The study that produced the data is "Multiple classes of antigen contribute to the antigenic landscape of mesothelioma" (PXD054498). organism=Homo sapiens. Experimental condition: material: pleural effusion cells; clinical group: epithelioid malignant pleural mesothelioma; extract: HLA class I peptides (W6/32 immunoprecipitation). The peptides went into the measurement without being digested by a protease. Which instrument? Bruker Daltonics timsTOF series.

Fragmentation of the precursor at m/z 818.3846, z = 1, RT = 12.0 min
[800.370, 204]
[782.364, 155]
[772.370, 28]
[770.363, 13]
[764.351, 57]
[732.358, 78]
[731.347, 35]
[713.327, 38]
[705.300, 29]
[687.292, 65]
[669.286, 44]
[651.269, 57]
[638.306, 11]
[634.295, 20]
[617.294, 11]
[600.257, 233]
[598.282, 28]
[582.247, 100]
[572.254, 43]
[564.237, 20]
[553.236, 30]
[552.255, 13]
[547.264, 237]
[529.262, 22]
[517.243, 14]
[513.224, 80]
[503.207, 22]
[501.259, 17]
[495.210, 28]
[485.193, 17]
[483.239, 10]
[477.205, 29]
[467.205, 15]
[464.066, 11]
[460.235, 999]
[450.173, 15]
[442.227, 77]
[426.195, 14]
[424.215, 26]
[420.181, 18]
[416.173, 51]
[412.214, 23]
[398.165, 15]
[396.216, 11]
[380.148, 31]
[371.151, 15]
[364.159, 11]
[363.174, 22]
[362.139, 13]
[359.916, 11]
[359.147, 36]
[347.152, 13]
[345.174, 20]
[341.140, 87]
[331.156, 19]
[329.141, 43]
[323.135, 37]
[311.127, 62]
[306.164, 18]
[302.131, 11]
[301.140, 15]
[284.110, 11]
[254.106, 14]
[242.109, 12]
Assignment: SPSSPGSSL - 0.90; SSPSPGSSL - 0.05
PTMs: none
Monoisotopic mass: 817.3818 Da
Error: -5.4 ppm
Intensity explained: 69%
Bond coverage: 7 of 8
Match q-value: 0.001
Labelled peaks (first sequence):
[800.370, 204] <p-H2O>
[782.364, 155] <unknown>
[772.370, 28] <unknown>
[770.363, 13] <unknown>
[764.351, 57] <unknown>
[732.358, 78] <unknown>
[731.347, 35] <y8>
[713.327, 38] <y8-H2O>
[705.300, 29] <unknown>
[687.292, 65] <b8>
[669.286, 44] <b8-H2O>
[651.269, 57] <unknown>
[638.306, 11] <unknown>
[634.295, 20] <y7>
[617.294, 11] <unknown>
[600.257, 233] <b7>
[598.282, 28] <unknown>
[582.247, 100] <b7-H2O>
[572.254, 43] <a7>
[564.237, 20] <unknown>
[553.236, 30] <unknown>
[552.255, 13] <unknown>
[547.264, 237] <y6>
[529.262, 22] <y6-H2O>
[517.243, 14] <unknown>
[513.224, 80] <b6>
[503.207, 22] <unknown>
[501.259, 17] <unknown>
[495.210, 28] <b6-H2O>
[485.193, 17] <unknown>
[483.239, 10] <unknown>
[477.205, 29] <unknown>
[467.205, 15] <unknown>
[464.066, 11] <unknown>
[460.235, 999] <y5>
[450.173, 15] <unknown>
[442.227, 77] <y5-H2O>
[426.195, 14] <int. PSSPG>
[424.215, 26] <unknown>
[420.181, 18] <unknown>
[416.173, 51] <unknown>
[412.214, 23] <unknown>
[398.165, 15] <unknown>
[396.216, 11] <unknown>
[380.148, 31] <unknown>
[371.151, 15] <unknown>
[364.159, 11] <unknown>
[363.174, 22] <unknown>
[362.139, 13] <unknown>
[359.916, 11] <unknown>
[359.147, 36] <b4>
[347.152, 13] <unknown>
[345.174, 20] <y4-H2O>
[341.140, 87] <b4-H2O>
[331.156, 19] <a4>
[329.141, 43] <int. SSPG>
[323.135, 37] <unknown>
[311.127, 62] <unknown>
[306.164, 18] <y3>
[302.131, 11] <unknown>
[301.140, 15] <unknown>
[284.110, 11] <unknown>
[254.106, 14] <unknown>
[242.109, 12] <int. SPG>